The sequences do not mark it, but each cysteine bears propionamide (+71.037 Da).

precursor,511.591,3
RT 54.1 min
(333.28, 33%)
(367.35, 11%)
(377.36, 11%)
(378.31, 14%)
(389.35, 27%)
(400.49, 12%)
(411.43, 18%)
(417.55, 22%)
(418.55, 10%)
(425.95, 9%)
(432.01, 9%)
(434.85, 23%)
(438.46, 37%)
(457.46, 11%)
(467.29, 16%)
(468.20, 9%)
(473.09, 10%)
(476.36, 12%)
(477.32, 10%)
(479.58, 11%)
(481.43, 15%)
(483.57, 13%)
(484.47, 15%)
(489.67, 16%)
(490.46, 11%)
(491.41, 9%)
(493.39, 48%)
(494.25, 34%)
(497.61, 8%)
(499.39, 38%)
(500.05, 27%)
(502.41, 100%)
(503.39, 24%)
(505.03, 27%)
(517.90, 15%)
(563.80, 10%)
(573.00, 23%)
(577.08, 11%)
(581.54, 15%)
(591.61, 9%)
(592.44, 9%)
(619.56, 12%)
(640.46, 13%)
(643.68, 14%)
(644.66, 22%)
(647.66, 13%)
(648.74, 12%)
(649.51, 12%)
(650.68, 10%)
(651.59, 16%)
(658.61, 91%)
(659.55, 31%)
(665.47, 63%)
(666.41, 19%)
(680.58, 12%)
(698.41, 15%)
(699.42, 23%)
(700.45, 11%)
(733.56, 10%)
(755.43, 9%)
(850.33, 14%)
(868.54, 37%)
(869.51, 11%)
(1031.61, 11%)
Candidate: EPGSTGEPLYLDVR
Assignment confidence: high, 90%
Matched intensity: 34%; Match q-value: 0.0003; Precursor neutral mass: 1531.751 Da; Residues whose order the peaks leave open: E1-E7, D12-R14
Interpreted peaks:
502.41: y4+
665.47: y5+
438.46: y7++
868.54: b9+
333.28: y5++
389.35: y3+
503.39: y4+ iso1
434.85: b9++
573.00: b11++ or y10-H2O++
666.41: y5+ iso1
378.31: b8++
869.51: b9+ iso1
1031.61: b10+
755.43: b8+

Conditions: The sample was obtained from Clostridioides difficile 630. Protease: trypsin. Instrument: LTQ Orbitrap Velos (fragmentation by CID). Expect fragment mass errors of up to 0.5 m/z.